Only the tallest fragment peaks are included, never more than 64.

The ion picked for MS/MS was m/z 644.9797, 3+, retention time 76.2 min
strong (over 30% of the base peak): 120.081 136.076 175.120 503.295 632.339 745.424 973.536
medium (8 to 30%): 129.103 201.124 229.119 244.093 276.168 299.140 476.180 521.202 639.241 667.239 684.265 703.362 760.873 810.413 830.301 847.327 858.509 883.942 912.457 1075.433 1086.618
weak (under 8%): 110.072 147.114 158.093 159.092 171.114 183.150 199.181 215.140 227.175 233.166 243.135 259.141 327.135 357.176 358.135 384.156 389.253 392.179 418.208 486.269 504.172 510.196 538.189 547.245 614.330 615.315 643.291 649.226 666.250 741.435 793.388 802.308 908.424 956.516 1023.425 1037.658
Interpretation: YYGGNEYIDIIENLTR
ID confidence: high
Not ruled out: none found
PTMs: none
Molecular formula: C87H129N21O29
Bond coverage: 12 of 15
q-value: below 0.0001
Order not fixed by the main ion series: G4-E6
Peak identities:
mz,ion
175.120,y(1)
276.168,y(2)
389.253,y(3)
503.295,y(4)
632.339,y(5)
745.424,y(6)
858.509,y(7)
973.536,y(8)
1086.618,y(9)
327.135,b(2)
384.156,b(3)
684.265,b(6)
847.327,b(7)
1075.433,b(9)
158.093,y(1)-NH3
259.141,y(2)-NH3
486.269,y(4)-NH3
614.330,y(5)-H2O
615.315,y(5)-NH3
956.516,y(8)-NH3
666.250,b(6)-H2O
667.239,b(6)-NH3
830.301,b(7)-NH3
299.140,a(2)
199.181,internal II-CO
201.124,internal ID-CO
215.140,internal LT
227.175,internal II
229.119,internal ID
243.135,internal IE
244.093,internal NE
357.176,internal IEN
358.135,internal GGNE
136.076,imm Y

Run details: The sample was digested using trypsin. Fragmented using HCD.